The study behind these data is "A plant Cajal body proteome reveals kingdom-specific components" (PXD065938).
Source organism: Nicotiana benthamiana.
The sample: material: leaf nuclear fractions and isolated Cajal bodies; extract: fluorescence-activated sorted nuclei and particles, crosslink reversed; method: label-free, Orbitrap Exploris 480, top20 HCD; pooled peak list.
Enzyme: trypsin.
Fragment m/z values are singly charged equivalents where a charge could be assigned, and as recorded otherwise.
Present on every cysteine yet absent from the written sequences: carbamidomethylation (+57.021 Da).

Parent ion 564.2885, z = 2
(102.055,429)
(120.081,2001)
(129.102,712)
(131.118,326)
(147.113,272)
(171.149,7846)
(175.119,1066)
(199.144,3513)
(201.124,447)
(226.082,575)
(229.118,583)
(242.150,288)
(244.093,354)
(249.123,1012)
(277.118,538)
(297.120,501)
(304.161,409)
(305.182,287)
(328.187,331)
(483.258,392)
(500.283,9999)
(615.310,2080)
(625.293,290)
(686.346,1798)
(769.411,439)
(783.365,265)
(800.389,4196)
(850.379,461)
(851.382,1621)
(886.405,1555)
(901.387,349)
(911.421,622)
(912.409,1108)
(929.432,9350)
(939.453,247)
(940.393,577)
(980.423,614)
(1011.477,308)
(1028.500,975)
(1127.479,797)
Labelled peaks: 175.119: y1 +R | 304.161: y2 +E | 500.283: y4 +PV | 615.310: y5 +D | 686.346: y6 +A | 800.389: y7 +N | 929.432: y8 +E | 1028.500: y9 +V | 199.144: b2 +VV | 328.187: b3 +E | 483.258: y4-17 | 783.365: y7-17 | 911.421: y8-18 | 912.409: y8-17 | 1011.477: y9-17 | 171.149: a2 | 201.124: int. VE-28 | 226.082: int. EN-18 | 229.118: int. VE | 244.093: int. EN | 102.055: imm(E)
Possible sequences:
- VVENADPVER (99%)
Modified residues: none | Molecular formula: C47H78N14O18 | Intensity explained: 78% | Bonds covered: 8 of 9 | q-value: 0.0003 | Source protein: Nuclear pore complex protein Nup205a (NbNup205a, W6JJD5) | Residues: 569-578